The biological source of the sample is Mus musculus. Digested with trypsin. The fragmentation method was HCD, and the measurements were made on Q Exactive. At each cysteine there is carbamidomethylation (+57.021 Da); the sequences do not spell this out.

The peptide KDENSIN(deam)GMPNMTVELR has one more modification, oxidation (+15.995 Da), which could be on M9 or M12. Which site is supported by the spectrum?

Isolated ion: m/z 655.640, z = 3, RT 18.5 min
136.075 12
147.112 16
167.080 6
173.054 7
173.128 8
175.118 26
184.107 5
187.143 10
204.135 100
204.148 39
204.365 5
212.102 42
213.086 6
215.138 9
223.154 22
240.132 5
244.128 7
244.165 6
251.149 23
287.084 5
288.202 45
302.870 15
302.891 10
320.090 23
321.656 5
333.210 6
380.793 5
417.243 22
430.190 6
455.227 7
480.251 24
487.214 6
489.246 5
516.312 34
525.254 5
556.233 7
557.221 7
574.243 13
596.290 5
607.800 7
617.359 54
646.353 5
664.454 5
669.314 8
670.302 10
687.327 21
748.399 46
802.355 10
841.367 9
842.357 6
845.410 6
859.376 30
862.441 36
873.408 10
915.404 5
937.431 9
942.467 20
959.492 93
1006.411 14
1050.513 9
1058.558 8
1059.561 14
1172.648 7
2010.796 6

Position of the modification: M9. Written out: KDENSIN(deam)GM(ox)PNMTVELR. Fits M9, not M12: y6 at 748.399, y7 at 862.441 and y8 at 959.492.

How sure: 99%
Interpreted peaks: int(N(deam)G) (173.054); y1 (175.118); int(PN-CO) (184.107); int(PN) (212.102); b2 (244.128); y2 (288.202); int(N(deam)GM(ox)) (320.090); y3 (417.243); b8(2+) (430.190); y8(2+) (480.251); b4 (487.214); y4 (516.312); b5-H2O (556.233); b5-NH3 (557.221); b5 (574.243); y5 (617.359); b6-H2O (669.314); b6-NH3 (670.302); b6 (687.327); y6 (748.399); b7 (802.355); b8-H2O (841.367); b8-NH3 (842.357); y7-NH3 (845.410); b8 (859.376); y7 (862.441); y8-NH3 (942.467); y8 (959.492); b9 (1006.411)